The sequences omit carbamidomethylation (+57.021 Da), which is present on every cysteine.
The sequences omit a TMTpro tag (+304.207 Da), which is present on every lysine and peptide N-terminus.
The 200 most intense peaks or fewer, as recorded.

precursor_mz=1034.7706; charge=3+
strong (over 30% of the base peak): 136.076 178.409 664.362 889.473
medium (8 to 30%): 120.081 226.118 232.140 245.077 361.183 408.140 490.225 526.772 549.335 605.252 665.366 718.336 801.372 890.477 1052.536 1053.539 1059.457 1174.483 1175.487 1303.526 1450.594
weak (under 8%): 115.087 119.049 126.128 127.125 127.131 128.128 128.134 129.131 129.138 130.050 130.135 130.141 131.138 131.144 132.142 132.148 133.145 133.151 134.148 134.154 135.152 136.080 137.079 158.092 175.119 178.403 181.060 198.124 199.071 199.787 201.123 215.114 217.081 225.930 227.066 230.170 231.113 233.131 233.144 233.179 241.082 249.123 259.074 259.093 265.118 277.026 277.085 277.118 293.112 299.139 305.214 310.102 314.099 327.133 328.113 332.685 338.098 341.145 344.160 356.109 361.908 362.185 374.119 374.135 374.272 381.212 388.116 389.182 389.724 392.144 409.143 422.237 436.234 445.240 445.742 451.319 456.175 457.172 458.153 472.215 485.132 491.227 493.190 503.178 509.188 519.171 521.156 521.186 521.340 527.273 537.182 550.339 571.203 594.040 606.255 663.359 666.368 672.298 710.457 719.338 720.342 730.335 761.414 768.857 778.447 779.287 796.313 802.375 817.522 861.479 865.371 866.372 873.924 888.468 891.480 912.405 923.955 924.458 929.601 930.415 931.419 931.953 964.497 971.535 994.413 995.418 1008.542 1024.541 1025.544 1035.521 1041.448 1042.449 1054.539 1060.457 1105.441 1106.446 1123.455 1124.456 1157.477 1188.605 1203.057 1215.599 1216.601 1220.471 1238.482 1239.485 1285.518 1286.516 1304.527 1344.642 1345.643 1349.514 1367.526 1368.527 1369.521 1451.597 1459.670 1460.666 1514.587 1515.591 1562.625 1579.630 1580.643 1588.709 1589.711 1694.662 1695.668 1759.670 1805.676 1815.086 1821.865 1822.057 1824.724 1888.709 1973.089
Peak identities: y1 +R 175.12, y2 +G 232.14, y3 +E 361.18, y4 +E 490.23, y5 +D 605.25, y6 +L 718.34, y7 +M(ox) 865.37, y8 +E 994.41, y9 +E 1123.46, y10 +D 1238.48, y11 +E 1367.53, y12 +F 1514.59, b2 +PF 549.34, b3 +D 664.36, b4 +P 761.41, b5 +Q 889.47, b6 +Y 1052.54, b7 +Y 1215.60, b8 +E 1344.64, b9 +D 1459.67, b10 +E 1588.71, y1-NH3 158.09, y2-NH3 215.11, y3-NH3 344.16, y4-H2O 472.22, y7-CH4SO 801.37, y8-CH4SO 930.42, y9-CH4SO 1059.46, y9-H2O 1105.44, y10-CH4SO 1174.48, y10-H2O 1220.47, y11-CH4SO 1303.53, y11-H2O 1349.51, y12-CH4SO 1450.59, y13-CH4SO 1579.63, y14-CH4SO 1694.66, a1 374.27, a2 521.34, a5 861.48, a6 1024.54, internal PQ-CO 198.12, internal ED-CO 217.08, internal PQ 226.12, internal ED-H2O 227.07, internal EE-H2O 241.08, internal ED 245.08, internal EF-CO 249.12, internal EM(ox)-H2O 259.07, internal EE 259.09, internal YE-CO 265.12, internal EM(ox) 277.09, internal EF 277.12, internal YE 293.11, internal YY-CO 299.14, internal YY 327.13, internal DPQ 341.15, internal EDE-H2O 356.11, internal EDE 374.12, internal DEF-H2O 374.14, internal PQY 389.18, internal DEF 392.14, internal YED 408.14, internal YYE 456.18, internal DEEM(ox) 521.16, internal EDEF 521.19, internal YEDE 537.18, internal YYED 571.20, internal PQYYED 796.31, imm(F) 120.08, imm(Y) 136.08, tag ion 305.21, tag reporter 126.13, tag reporter 127.13, tag reporter 127.13, tag reporter 128.13, tag reporter 128.13, tag reporter 129.13, tag reporter 129.14, tag reporter 130.14, tag reporter 130.14, tag reporter 131.14, tag reporter 131.14, tag reporter 132.14, tag reporter 132.15, tag reporter 133.15, tag reporter 133.15, tag reporter 134.15, tag reporter 134.15, tag reporter 135.15, imm(Y) iso1 137.08, y2 iso1 233.14, y3 iso1 362.19, internal YED iso1 409.14, y4 iso1 491.23, b2 iso1 550.34, y5 iso1 606.26, b3 iso1 665.37, b3 iso2 666.37, y6 iso1 719.34, y6 iso2 720.34, y7-CH4SO iso1 802.38, y7 iso1 866.37, b5 iso1 890.48, b5 iso2 891.48, y8-CH4SO iso1 931.42, y8 iso1 995.42, a6 iso1 1025.54, b6 iso1 1053.54, b6 iso2 1054.54, y9-CH4SO iso1 1060.46, y9-H2O iso1 1106.45, y9 iso1 1124.46, y10-CH4SO iso1 1175.49, b7 iso1 1216.60, y10 iso1 1239.49, y11-CH4SO iso1 1304.53, b8 iso1 1345.64, y11 iso1 1368.53, y11 iso2 1369.52, y12-CH4SO iso1 1451.60, b9 iso1 1460.67, y12 iso1 1515.59, b10 iso1 1589.71, y14-CH4SO iso1 1695.67
Best hit: PFDPQYYEDEFEDEEM(ox)LDEEGR
Match confidence: 99%
Formula: C129[13C]7H189N27[15N]2O52S; Theoretical neutral mass: 3101.2933 Da; Precursor mass error: -1.1 ppm; Bond coverage: 20 of 21; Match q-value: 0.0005; Residues whose order the peaks leave open: P1-F2

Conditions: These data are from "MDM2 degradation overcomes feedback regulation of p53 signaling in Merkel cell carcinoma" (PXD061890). The origin of the sample is Homo sapiens. The protein sample was treated with trypsin for digestion. Acquired on Orbitrap Fusion Lumos with HCD.